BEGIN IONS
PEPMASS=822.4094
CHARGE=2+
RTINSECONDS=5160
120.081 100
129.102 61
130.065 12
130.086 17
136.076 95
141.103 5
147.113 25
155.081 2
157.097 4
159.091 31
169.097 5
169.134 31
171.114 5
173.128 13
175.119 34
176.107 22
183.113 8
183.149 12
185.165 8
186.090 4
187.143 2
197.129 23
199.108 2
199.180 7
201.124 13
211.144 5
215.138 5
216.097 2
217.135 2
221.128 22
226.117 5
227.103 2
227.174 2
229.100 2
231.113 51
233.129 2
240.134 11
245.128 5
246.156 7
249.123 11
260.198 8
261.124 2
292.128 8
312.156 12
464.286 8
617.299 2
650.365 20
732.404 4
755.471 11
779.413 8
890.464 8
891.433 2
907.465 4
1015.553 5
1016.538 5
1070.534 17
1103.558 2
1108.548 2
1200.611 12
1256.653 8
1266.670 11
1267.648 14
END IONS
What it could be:
1. FTEPVYQEWGFLK	99%
Modified residues: none
Monoisotopic mass: 1642.8031 Da
Mass error: +0.7 ppm
Intensity explained: 66%
Cleavages seen: 9 of 12
Peaks accounted for:
imm(F)	120.081
imm(Y)	136.076
y1-H2O	129.102
b2-H2O	231.113
int(PV-CO)	169.134
imm(W)	159.091
y1	147.113
int(PV)	197.129
a2	221.128
y5	650.365
y8	1070.534
y1-NH3	130.086
b2	249.123
y10	1266.670
y2	260.198
y4	464.286
int(YQ)	292.128
y6	779.413
y7	907.465
int(EP)	227.103
int(EP-CO)	199.108
int(PVYQE)	617.299

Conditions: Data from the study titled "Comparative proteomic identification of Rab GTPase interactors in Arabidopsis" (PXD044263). This one is from Arabidopsis thaliana. Recorded for this sample: strain: Col-0; material: roots; treatment: naphthyl acetic acid; dose: 5 µM; time: 3 days after treatment (17 days growth); medium: 0.3x Murashige and Skoog, 1% sucrose, liquid; extract: anti-GFP co-immunoprecipitation of crosslinked microsomes. The proteins underwent trypsin digestion. The mass spectrometer was Q Exactive.